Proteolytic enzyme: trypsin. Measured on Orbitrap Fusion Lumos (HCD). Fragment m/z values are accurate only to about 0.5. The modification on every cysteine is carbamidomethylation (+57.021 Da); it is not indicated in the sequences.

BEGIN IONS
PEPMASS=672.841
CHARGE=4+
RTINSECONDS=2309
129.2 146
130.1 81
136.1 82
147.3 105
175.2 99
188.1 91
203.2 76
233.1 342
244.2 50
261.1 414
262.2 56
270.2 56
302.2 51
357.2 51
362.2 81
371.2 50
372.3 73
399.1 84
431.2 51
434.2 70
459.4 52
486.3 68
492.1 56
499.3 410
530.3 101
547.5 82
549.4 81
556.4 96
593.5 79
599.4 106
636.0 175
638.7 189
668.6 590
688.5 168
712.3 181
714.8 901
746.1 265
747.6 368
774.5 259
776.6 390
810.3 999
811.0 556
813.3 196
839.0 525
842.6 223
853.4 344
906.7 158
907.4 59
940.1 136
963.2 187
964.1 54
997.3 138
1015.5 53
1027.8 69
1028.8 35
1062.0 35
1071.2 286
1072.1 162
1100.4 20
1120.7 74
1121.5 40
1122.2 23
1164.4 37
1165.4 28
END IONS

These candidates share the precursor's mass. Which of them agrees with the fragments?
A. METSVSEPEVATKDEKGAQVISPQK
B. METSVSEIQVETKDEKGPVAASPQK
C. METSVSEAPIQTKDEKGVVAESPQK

It's B: METSVSEIQVETKDEKGPVAASPQK. b and y ions that find a matching peak: 16 for A, 23 for B and 16 for C.

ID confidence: secure
Assignments:
810.3,y23(3+)
714.8,y20(3+)
668.6,prec-H2O(4+)
261.1,b2
776.6,y22(3+)
747.6,y21(3+)
853.4,y24(3+)
233.1,a2
1071.2,y20(2+) or b20-H2O(2+)
842.6,y16(2+)
963.2,y18(2+)
906.7,y17(2+)
129.2,y1-H2O
147.3,y1
530.3,y5
362.2,b3
1120.7,y21(2+)
372.3,y3
1027.8,y19(2+)
486.3,y14(3+)
492.1,y10(2+)
459.4,y4
431.2,b4-H2O
1164.4,y22(2+)
1062.0,y20-H2O(2+)